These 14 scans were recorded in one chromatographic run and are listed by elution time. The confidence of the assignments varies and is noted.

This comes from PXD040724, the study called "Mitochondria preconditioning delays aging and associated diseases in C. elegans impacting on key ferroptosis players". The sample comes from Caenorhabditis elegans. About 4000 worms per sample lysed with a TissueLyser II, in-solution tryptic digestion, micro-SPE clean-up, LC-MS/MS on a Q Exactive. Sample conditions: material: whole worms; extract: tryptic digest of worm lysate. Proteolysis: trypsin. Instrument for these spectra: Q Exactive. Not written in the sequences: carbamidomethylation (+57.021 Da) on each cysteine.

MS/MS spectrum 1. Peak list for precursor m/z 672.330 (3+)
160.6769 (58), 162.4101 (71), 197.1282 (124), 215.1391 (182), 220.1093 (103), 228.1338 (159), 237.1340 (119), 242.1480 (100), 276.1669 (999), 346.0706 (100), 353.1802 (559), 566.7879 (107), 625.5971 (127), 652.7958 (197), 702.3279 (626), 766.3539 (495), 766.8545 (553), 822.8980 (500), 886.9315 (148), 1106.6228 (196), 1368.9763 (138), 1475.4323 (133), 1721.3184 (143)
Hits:
1) ELQLQVEEEQRNGADTR	high
Elemental formula: C81H135N27O33
Calculated monoisotopic mass: 2013.9716 Da
Cleavages seen: 6 of 16
Species: Caenorhabditis elegans
Neutral mass: 2013.968 Da
Peak annotations:
a(2) 215.14
internal QV 228.13
internal LQ 242.15
y(2) 276.17
b(3)-18 353.18
y(11)^2+ 652.80
y(12)^2+ 702.33
y(13)^2+ 766.35
y(13)^2+ M+1 766.85
y(14)^2+ 822.90
y(15)^2+ 886.93

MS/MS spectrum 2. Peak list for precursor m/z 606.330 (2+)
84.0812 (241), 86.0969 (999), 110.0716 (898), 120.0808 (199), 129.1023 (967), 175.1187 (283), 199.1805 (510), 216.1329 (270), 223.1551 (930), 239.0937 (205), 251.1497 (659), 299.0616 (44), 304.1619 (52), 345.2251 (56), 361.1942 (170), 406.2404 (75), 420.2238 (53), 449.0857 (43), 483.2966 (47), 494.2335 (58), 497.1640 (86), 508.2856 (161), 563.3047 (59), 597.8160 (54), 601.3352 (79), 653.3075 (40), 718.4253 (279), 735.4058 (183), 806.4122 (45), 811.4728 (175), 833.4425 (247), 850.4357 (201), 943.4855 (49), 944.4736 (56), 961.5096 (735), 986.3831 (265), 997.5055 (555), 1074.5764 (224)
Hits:
1) HIQDSPFVLR	very high
Elemental formula: C55H86N16O15
Calculated monoisotopic mass: 1210.6459 Da
Cleavages seen: 5 of 9
Species: Caenorhabditis elegans
Neutral mass: 1210.645 Da
Peak annotations:
imm. L/I 86.10
imm. H 110.07
imm. F 120.08
y(1) 175.12
a(2) 223.16
b(2) 251.15
b(3)-18 361.19
b(4) 494.23
parent-17^2+ 597.82
y(6) 718.43
y(7) 833.44
y(8)-18 943.49
y(8)-17 944.47
y(8) 961.51
y(9) 1074.58
Probable co-eluting peptide: SKFDNLYGIR (2+, m/z 606.82): b(2) 216.13, y(3) 345.23, y(4) 508.29, y(7) 850.44, y(8) 997.51

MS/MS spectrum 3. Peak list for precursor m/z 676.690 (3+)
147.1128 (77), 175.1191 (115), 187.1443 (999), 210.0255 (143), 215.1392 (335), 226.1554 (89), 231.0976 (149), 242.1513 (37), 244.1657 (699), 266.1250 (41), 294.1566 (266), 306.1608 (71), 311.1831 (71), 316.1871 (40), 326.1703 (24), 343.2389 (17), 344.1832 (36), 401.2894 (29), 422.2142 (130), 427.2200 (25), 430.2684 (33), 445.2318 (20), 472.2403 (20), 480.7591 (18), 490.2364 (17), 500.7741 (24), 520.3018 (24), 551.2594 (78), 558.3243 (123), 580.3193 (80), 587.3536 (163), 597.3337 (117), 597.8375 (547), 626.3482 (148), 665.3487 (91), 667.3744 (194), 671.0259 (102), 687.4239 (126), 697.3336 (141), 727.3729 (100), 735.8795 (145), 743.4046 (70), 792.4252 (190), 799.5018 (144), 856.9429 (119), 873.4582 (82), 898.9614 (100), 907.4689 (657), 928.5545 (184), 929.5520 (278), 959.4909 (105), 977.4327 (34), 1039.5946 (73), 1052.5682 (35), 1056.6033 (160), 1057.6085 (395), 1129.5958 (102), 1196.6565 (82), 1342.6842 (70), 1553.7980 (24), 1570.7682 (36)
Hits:
1) TLTEIQNVEKENAGASVPK	very high
Elemental formula: C86H146N24O32
Calculated monoisotopic mass: 2027.0535 Da
Cleavages seen: 12 of 18
Species: Caenorhabditis elegans
Neutral mass: 2027.048 Da
Peak annotations:
y(1) 147.11
a(2) 187.14
b(2) 215.14
y(2)-18 226.16
internal TE 231.10
y(5)-18^2+ 242.15
y(2) 244.17
b(3) 316.19
internal LTE-18 326.17
y(3) 343.24
internal LTE 344.18
b(4)-18 427.22
y(4) 430.27
b(4) 445.23
internal TEIQ 472.24
y(10)^2+ 500.77
parent-17^3+ 671.03
b(13)-17^2+ 727.37
b(13)^2+ 735.88
y(8) 743.40
y(15)^2+ 792.43
y(16)^2+ 856.94
y(17)-17^2+ 898.96
y(17)^2+ 907.47
y(11) 1129.60
y(13) 1342.68

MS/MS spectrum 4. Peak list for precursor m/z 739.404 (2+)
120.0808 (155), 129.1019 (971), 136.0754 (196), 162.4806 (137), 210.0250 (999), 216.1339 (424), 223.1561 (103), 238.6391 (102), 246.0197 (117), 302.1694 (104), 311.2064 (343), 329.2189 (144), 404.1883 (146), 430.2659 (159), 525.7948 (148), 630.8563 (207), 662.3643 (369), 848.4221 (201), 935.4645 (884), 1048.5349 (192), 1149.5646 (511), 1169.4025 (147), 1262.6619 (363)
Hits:
1) SKLTISADLGYGPR	high
Elemental formula: C65H108N18O21
Calculated monoisotopic mass: 1476.7936 Da
Cleavages seen: 6 of 13
Neutral mass: 1476.793 Da
Peak annotations:
imm. Y 136.08
b(2) 216.13
internal TIS 302.17
b(3)-18 311.21
b(3) 329.22
b(4) 430.27
y(6) 662.36
y(8) 848.42
y(9) 935.46
y(10) 1048.53
y(12) 1262.66

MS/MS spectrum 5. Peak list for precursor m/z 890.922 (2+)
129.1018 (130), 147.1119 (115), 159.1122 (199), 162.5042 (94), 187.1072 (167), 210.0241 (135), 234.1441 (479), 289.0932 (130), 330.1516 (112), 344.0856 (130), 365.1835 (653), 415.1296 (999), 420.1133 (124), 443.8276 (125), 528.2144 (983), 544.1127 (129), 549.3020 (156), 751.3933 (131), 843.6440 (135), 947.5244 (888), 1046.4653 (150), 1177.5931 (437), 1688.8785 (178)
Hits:
1) SVECQTEPVEFQISK	high
Elemental formula: C76H121N19O28S
Calculated monoisotopic mass: 1779.8349 Da
Cleavages seen: 6 of 14
Species: Caenorhabditis elegans
Neutral mass: 1779.829 Da
Peak annotations:
y(1)-18 129.10
y(1) 147.11
a(2) 159.11
b(2) 187.11
y(2) 234.14
y(6) 751.39
y(8) 947.52
y(10) 1177.59

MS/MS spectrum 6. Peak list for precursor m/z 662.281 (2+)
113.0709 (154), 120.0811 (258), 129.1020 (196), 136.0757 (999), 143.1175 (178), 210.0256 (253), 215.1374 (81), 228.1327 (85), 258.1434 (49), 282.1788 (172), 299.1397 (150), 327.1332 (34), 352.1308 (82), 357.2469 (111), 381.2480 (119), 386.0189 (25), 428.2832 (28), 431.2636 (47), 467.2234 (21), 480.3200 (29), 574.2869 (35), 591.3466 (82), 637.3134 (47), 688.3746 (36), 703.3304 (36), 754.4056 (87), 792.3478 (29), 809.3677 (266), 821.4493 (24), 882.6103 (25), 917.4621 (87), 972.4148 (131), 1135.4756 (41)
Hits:
1) GMYYGDFDVEK	high
Elemental formula: C60H82N12O20S
Calculated monoisotopic mass: 1322.5489 Da
Cleavages seen: 4 of 10
Species: Caenorhabditis elegans
Neutral mass: 1322.547 Da
Peak annotations:
imm. F 120.08
y(1)-18 129.10
imm. Y 136.08
y(2)-18 258.14
internal YY 327.13
b(3) 352.13
y(5) 637.31
y(7)-17 792.35
y(7) 809.37
y(8) 972.41
y(9) 1135.48

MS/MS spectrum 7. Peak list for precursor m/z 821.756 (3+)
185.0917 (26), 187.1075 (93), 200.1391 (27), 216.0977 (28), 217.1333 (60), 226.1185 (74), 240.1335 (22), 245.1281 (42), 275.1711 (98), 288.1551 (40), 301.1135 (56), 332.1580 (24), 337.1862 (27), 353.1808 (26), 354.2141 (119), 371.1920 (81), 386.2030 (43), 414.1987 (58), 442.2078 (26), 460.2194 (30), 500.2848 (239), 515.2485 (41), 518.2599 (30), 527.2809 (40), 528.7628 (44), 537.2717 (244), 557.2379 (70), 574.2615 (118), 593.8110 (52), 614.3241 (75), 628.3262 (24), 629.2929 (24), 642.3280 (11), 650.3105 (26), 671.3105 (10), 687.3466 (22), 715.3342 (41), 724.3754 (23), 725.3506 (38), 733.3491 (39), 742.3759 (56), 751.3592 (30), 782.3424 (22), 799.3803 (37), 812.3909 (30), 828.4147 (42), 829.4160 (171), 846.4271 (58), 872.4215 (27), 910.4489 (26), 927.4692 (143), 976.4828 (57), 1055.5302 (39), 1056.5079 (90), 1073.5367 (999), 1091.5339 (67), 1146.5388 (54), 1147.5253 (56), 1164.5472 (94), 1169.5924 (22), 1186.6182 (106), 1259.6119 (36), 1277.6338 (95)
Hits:
1) SVTTFNTLGENILPFSQNPQKQ	very high
Elemental formula: C109H171N29O36
Calculated monoisotopic mass: 2462.2442 Da
Cleavages seen: 13 of 21
Species: Caenorhabditis elegans
Neutral mass: 2462.246 Da
Peak annotations:
b(2) 187.11
internal NT 216.10
internal PF-28 217.13
internal PQ 226.12
internal PF 245.13
y(2) 275.17
b(3) 288.16
internal GEN 301.11
internal PFS 332.16
internal PQK 354.21
b(4)-18 371.19
y(3)-17 386.20
internal LGEN 414.20
internal PFSQ 460.22
y(4) 500.28
b(5)-18 518.26
y(9)-17^2+ 528.76
y(9)^2+ 537.27
internal PFSQN 574.26
y(10)^2+ 593.81
y(5) 614.32
b(6) 650.31
internal PFSQNP 671.31
y(6)-17 725.35
b(7)-18 733.35
y(6) 742.38
b(7) 751.36
y(7)-17 812.39
y(7) 829.42
b(8)-18 846.43
y(8) 976.48
y(9)-18 1055.53
y(9)-17 1056.51
y(9) 1073.54
b(11)-18 1146.54
b(11)-17 1147.53
b(11) 1164.55
y(10)-17 1169.59
y(10) 1186.62
b(12)-18 1259.61
b(12) 1277.63

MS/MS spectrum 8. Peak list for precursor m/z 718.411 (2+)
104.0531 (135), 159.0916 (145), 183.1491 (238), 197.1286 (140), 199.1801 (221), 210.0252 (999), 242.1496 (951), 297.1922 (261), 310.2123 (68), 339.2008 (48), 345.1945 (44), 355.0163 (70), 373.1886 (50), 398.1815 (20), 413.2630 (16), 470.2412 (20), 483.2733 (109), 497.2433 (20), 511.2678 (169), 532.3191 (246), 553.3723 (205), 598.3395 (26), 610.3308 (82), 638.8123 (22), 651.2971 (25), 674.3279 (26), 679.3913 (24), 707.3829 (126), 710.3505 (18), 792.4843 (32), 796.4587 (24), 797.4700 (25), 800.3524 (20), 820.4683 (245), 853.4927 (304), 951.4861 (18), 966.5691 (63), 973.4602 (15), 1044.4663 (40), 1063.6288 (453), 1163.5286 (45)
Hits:
1) AGLMPIGGWPVIPK	high
Elemental formula: C69H110N16O15S
Calculated monoisotopic mass: 1434.8057 Da
Cleavages seen: 6 of 13
Species: Caenorhabditis elegans
Neutral mass: 1434.807 Da
Peak annotations:
imm. M 104.05
imm. W 159.09
internal PV 197.13
b(3) 242.15
internal PVI 310.21
a(4) 345.19
b(4) 373.19
internal GGWP 398.18
b(5) 470.24
internal PIGGW 511.27
y(10)^2+ 532.32
y(5) 553.37
y(7) 796.46
y(8) 853.49
y(9) 966.57
y(10) 1063.63

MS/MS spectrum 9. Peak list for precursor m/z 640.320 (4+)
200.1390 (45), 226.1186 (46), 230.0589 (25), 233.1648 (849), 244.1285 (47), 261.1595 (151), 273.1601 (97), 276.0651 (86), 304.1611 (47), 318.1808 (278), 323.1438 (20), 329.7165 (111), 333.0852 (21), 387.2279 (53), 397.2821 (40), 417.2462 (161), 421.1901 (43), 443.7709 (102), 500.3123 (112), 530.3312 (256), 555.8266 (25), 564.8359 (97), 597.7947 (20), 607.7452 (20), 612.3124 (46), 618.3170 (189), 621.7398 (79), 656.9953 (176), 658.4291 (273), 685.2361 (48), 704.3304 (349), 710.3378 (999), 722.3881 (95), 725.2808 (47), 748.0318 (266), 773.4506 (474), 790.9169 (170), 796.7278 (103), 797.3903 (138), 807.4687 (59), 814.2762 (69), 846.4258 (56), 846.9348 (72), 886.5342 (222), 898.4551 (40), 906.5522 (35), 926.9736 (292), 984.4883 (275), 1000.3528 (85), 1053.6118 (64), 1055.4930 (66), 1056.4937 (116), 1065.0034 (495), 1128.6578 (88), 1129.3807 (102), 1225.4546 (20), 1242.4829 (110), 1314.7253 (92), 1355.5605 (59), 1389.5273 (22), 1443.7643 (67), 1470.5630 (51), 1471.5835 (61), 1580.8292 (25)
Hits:
1) GIFICDGSQHEADELIDKLIER	very high
Elemental formula: C110H176N30O38S
Calculated monoisotopic mass: 2557.2483 Da
Cleavages seen: 16 of 21
Species: Caenorhabditis elegans
Neutral mass: 2557.251 Da
Peak annotations:
internal IF-28 233.16
internal DK 244.13
internal IF 261.16
internal CD 276.07
y(2) 304.16
b(3) 318.18
y(5)^2+ 329.72
internal CDG 333.09
y(6)^2+ 387.23
y(3) 417.25
internal FIC 421.19
y(7)^2+ 443.77
y(8)^2+ 500.31
y(4) 530.33
y(9)-18^2+ 555.83
y(9)^2+ 564.84
y(20)^4+ 597.79
y(16)^3+ 618.32
y(5) 658.43
y(12)^2+ 722.39
y(6) 773.45
y(13)^2+ 790.92
y(20)^3+ 796.73
y(14)-17^2+ 846.43
y(14)-17^2+ M+1 846.93
y(7) 886.53
y(15)^2+ 898.46
y(16)^2+ 926.97
y(17)^2+ 984.49
y(18)-18^2+ 1055.49
y(9) 1128.66
y(11) 1314.73
y(12) 1443.76
y(13) 1580.83

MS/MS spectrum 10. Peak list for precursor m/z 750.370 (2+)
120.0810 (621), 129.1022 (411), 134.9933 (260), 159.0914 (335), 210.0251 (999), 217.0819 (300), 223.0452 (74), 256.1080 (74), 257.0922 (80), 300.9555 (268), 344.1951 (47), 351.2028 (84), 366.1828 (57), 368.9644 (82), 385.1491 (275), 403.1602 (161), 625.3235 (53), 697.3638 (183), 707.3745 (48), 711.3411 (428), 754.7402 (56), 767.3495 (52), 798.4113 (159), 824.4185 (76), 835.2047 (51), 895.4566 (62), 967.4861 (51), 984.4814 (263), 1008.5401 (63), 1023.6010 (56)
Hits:
1) WSEIWTGAAFFGK	high
Elemental formula: C74H98N16O18
Calculated monoisotopic mass: 1498.7245 Da
Cleavages seen: 5 of 12
Species: Caenorhabditis elegans
Neutral mass: 1498.725 Da
Peak annotations:
imm. F 120.08
y(1)-18 129.10
imm. W 159.09
b(2)-18 256.11
y(3) 351.20
internal AFF 366.18
b(3)-18 385.15
b(3) 403.16
y(7) 697.36
y(8) 798.41
y(9) 984.48
Probable co-eluting peptide: SELSGVETPLLLIAIPDGHTGK (3+, m/z 749.75): b(2) 217.08, y(7) 711.34, y(8) 824.42, y(9) 895.46, y(10) 1008.54

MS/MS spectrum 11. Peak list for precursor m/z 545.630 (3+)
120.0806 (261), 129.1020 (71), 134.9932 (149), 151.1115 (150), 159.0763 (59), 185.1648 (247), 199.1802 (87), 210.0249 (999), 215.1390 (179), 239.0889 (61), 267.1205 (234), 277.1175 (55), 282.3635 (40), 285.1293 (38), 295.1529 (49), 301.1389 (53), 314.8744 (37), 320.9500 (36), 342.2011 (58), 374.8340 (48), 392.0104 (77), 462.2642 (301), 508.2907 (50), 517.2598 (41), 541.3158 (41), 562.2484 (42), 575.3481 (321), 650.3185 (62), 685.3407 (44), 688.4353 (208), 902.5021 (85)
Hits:
1) SAAELTCTLILSLSR	high
Elemental formula: C69H123N19O24S
Calculated monoisotopic mass: 1633.8709 Da
Cleavages seen: 4 of 14
Species: Caenorhabditis elegans
Neutral mass: 1633.868 Da
Peak annotations:
b(2) 159.08
y(4) 462.26
y(5) 575.35
y(6) 688.44

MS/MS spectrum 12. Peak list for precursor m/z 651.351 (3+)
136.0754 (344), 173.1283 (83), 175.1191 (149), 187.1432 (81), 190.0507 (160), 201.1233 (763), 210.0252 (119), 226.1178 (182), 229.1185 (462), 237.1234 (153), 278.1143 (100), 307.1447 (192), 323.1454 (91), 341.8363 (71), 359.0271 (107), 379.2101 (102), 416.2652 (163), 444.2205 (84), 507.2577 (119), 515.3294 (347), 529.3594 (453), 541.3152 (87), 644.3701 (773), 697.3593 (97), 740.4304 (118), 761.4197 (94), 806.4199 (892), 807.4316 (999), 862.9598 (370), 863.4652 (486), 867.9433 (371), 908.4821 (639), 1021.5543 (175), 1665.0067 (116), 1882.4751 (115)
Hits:
1) SSPQFAVTLLTYEVLQR	high
Elemental formula: C89H142N22O27
Calculated monoisotopic mass: 1951.0415 Da
Cleavages seen: 7 of 16
Species: Caenorhabditis elegans
Neutral mass: 1951.031 Da
Peak annotations:
imm. Y 136.08
y(1) 175.12
y(3) 416.27
internal PQFA 444.22
y(4) 515.33
y(5) 644.37
y(6) 807.43
y(7) 908.48
y(8) 1021.55

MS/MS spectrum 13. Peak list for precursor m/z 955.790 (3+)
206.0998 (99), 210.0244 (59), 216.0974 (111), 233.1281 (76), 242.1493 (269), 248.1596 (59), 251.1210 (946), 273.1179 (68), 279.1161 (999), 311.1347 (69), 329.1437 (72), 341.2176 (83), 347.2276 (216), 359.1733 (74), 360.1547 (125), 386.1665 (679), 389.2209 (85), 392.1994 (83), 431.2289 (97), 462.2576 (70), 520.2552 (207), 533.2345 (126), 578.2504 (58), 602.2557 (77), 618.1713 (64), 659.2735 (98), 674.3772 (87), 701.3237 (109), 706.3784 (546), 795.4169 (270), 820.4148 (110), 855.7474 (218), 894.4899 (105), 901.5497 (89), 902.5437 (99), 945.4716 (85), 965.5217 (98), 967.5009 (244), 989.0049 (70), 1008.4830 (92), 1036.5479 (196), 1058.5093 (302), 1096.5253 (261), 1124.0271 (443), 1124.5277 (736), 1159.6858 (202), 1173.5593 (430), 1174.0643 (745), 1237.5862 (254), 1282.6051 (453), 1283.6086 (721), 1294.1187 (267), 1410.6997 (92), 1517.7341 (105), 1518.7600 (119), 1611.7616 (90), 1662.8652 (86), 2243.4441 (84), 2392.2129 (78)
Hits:
1) MFIQVMTFEQAEKWEFNPFDVTK	very high
Elemental formula: C134H193N29O37S2
Calculated monoisotopic mass: 2864.3554 Da
Cleavages seen: 14 of 22
Neutral mass: 2864.348 Da
Peak annotations:
internal IQ 242.15
y(2) 248.16
a(2) 251.12
b(2) 279.12
internal EQA-18 311.13
internal EQA 329.14
internal IQV 341.22
y(3) 347.23
internal QVM 359.17
internal PFD 360.15
b(3) 392.20
y(4) 462.26
b(4) 520.26
y(6) 706.38
y(7) 820.41
y(8) 967.50
y(17)^2+ 1058.51
y(9) 1096.53
y(18)^2+ 1124.03
y(18)^2+ M+1 1124.53
y(19)^2+ 1173.56
y(19)^2+ M+1 1174.06
y(20)^2+ 1237.59
y(10) 1282.61
y(21)^2+ 1294.12
y(11) 1410.70

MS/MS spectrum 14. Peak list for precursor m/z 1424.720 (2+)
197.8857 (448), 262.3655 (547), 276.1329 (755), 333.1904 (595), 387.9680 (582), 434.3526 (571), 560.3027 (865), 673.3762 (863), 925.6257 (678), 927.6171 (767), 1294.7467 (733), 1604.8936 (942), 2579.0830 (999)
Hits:
1) FQQCPSTGPGPSPLLQYFGILLDQGK	low
Neutral mass: 2847.425 Da
Peak annotations:
b(2) 276.13
y(5) 560.30
y(6) 673.38
y(14) 1604.89